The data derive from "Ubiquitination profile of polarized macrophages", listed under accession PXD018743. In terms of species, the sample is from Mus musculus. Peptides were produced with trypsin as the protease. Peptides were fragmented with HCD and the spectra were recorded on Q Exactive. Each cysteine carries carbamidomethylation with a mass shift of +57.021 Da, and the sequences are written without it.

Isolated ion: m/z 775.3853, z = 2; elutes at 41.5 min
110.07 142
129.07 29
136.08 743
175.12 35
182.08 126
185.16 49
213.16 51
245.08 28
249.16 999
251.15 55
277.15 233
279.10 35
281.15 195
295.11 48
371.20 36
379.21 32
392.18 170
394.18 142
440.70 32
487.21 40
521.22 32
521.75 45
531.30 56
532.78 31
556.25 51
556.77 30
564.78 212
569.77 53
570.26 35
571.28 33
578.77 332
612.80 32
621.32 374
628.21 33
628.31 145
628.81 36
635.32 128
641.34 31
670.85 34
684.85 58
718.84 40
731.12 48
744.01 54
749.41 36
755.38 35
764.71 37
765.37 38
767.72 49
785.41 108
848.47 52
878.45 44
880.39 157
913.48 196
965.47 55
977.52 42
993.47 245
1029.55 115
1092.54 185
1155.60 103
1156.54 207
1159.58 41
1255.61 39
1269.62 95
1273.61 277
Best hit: LYDEK[+114.0429]QQHIVY
Est. probability: 99%
Formula: C70H104N18O22; Mass error: -0.8 ppm; Intensity explained: 63%; Bonds covered: 8 of 10; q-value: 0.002; Protein's organism: Mus musculus; Precursor neutral mass: 1548.756 Da; Termini: one end was not made by the enzyme; Order not shown by the fragments: K5-Q7
Marked peaks:
110.07 142 imm. H
129.07 29 ?
136.08 743 imm. Y
175.12 35 ?
182.08 126 y1
185.16 49 internal-IV-28
213.16 51 internal-IV
245.08 28 internal-DE
249.16 999 a2
251.15 55 internal-HI
277.15 233 b2
279.10 35 internal-YD
281.15 195 y2
295.11 48 ?
371.20 36 internal-K[+114.0429]Q
379.21 32 internal-QHI
392.18 170 b3
394.18 142 ?
440.70 32 ?
487.21 40 internal-DEK[+114.0429]
521.22 32 b4
521.75 45 ?
531.30 56 y4
532.78 31 ?
556.25 51 ?
556.77 30 ?
564.78 212 ?
569.77 53 b8-18^2
570.26 35 b8-17^2
571.28 33 y8-17^2
578.77 332 b8^2
612.80 32 ?
621.32 374 ?
628.21 33 ?
628.31 145 y9-18^2
628.81 36 y9-17^2
635.32 128 b9^2
641.34 31 ?
670.85 34 ?
684.85 58 b10^2
718.84 40 y10^2
731.12 48 ?
744.01 54 ?
749.41 36 ?
755.38 35 ?
764.71 37 ?
765.37 38 ?
767.72 49 ?
785.41 108 ?
848.47 52 ?
878.45 44 ?
880.39 157 ?
913.48 196 ?
965.47 55 ?
977.52 42 ?
993.47 245 ?
1029.55 115 y7
1092.54 185 ?
1155.60 103 ?
1156.54 207 b8
1159.58 41 ?
1255.61 39 y9-18
1269.62 95 b9
1273.61 277 y9